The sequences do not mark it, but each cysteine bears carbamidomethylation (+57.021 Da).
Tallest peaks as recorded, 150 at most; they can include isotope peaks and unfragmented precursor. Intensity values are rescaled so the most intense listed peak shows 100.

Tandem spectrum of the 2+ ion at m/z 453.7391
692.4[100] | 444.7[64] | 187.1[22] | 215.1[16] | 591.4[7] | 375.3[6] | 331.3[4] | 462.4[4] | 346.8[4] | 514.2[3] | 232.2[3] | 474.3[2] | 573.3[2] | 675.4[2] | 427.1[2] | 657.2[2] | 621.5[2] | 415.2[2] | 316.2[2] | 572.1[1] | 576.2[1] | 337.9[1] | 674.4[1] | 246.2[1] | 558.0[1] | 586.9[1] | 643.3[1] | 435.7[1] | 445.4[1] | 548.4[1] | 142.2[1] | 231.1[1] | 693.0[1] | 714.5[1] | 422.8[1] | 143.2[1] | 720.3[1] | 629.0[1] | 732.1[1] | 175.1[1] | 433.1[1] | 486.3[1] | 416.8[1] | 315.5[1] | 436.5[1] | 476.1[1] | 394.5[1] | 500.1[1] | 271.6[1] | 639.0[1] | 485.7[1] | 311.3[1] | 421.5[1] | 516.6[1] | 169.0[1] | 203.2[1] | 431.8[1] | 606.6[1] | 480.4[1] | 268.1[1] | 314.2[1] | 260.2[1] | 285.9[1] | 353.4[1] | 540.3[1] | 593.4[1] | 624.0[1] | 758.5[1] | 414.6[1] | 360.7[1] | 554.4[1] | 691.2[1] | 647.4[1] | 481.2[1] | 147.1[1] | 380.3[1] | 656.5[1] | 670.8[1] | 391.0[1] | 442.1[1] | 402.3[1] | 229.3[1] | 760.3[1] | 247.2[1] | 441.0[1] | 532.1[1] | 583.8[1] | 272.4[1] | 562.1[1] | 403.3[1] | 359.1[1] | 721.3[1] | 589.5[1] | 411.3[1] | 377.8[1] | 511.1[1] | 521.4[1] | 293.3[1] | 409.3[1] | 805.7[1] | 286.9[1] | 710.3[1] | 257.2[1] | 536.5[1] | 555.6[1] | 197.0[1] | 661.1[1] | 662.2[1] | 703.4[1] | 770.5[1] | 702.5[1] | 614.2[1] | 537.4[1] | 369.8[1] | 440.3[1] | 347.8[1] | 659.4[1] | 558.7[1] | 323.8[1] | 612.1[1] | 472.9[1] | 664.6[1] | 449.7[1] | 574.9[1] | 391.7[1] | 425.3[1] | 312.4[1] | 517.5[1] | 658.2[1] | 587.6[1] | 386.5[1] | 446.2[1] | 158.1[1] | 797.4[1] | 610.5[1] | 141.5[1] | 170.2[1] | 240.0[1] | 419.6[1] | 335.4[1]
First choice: TITEMVGR
Certainty: 99%
Precursor mass error: -0.4 ppm
Share of listed intensity explained: 79%
Bonds covered: 5 of 7
Fragment ions: 232.2 y2, 331.3 y3, 462.4 y4, 591.4 y5, 692.4 y6, 346.8 y6^2, 215.1 b2, 573.3 y5-H2O, 427.1 b4-H2O, 187.1 a2, 444.7 precursor-H2O^2

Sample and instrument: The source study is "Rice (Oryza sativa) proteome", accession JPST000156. organism=Oryza sativa. Recorded for this sample: material: undifferentiated cultured cells; extract: tryptic digest. Digestion protease: trypsin. The instrument used was LTQ Orbitrap. MS2 resolution: low (0.5 m/z tolerance).